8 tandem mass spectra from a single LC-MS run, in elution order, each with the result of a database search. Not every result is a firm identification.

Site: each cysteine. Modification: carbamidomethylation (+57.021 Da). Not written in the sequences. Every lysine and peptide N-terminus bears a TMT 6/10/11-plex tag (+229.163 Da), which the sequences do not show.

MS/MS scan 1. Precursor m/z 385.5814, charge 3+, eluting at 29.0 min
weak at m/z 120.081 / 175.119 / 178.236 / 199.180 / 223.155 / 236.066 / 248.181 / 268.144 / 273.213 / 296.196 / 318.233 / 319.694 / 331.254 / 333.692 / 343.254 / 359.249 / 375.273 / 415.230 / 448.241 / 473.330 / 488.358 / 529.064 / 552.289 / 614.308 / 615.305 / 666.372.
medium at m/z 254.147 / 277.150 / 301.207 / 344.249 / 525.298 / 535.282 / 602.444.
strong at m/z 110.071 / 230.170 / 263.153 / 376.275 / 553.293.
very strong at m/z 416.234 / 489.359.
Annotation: nothing assigned
Interpretation: not identified

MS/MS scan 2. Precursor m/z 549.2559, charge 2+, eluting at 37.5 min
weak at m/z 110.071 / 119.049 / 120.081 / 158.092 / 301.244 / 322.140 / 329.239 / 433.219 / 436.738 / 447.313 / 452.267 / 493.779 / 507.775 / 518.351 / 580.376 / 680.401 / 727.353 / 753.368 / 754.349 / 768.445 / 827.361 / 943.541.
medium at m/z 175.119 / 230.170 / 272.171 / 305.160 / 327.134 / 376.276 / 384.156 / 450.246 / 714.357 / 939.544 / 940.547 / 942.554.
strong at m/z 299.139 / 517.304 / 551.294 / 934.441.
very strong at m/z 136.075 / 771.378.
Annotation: nothing assigned
Interpretation: not identified

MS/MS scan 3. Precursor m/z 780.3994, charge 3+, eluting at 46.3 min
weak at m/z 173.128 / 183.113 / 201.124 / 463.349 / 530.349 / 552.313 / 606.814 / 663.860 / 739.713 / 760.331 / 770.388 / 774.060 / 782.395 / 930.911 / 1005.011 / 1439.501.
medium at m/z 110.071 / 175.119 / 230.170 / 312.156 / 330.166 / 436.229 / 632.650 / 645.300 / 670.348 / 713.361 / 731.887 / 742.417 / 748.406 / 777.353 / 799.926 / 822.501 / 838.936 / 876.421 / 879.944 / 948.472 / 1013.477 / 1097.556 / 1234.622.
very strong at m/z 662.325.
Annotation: nothing assigned
Interpretation: not identified

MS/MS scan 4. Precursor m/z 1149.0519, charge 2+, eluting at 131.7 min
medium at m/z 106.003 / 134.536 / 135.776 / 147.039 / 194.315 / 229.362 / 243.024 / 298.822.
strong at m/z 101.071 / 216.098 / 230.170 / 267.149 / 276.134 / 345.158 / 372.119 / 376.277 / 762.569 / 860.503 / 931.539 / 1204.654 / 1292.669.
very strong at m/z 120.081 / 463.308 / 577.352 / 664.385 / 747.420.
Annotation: nothing assigned
Interpretation: unassigned

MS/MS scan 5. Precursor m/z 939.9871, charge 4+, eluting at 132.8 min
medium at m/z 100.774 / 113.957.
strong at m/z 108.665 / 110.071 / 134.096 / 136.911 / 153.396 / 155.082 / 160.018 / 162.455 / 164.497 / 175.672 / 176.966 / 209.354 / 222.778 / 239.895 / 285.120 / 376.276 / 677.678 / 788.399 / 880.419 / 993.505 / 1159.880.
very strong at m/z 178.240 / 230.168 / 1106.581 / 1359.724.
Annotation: nothing assigned
Interpretation: no peptide assigned

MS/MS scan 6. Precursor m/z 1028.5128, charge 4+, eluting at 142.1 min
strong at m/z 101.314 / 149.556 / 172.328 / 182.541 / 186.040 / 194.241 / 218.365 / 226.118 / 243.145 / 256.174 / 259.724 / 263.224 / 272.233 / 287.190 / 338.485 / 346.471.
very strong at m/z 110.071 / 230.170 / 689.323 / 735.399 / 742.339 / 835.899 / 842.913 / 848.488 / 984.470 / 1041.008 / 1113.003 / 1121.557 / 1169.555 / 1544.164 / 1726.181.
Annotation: nothing assigned
Interpretation: unidentified

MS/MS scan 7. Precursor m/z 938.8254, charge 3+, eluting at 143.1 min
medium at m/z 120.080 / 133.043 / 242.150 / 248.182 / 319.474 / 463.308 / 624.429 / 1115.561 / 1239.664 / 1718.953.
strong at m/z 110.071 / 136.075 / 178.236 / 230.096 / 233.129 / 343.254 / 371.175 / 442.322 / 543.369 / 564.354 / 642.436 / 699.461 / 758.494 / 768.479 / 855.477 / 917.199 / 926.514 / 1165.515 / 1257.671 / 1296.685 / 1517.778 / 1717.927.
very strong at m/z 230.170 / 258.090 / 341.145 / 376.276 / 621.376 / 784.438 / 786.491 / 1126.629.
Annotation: nothing assigned
Interpretation: no peptide assigned

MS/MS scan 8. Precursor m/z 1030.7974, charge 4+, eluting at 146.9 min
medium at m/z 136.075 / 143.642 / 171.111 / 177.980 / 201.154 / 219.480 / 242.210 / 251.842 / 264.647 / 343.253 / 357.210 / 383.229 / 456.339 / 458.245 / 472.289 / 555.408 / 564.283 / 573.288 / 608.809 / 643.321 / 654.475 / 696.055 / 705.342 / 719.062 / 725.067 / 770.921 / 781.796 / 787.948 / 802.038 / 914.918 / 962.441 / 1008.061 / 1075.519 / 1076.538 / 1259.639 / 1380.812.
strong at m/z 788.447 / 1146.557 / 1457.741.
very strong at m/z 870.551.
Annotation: nothing assigned
Interpretation: none found

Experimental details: The sample was sourced from Felis catus. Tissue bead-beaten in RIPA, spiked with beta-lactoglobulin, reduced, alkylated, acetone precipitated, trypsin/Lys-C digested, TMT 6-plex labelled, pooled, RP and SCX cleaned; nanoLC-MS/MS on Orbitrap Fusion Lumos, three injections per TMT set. Protease: trypsin. Data were collected on Orbitrap Fusion Lumos.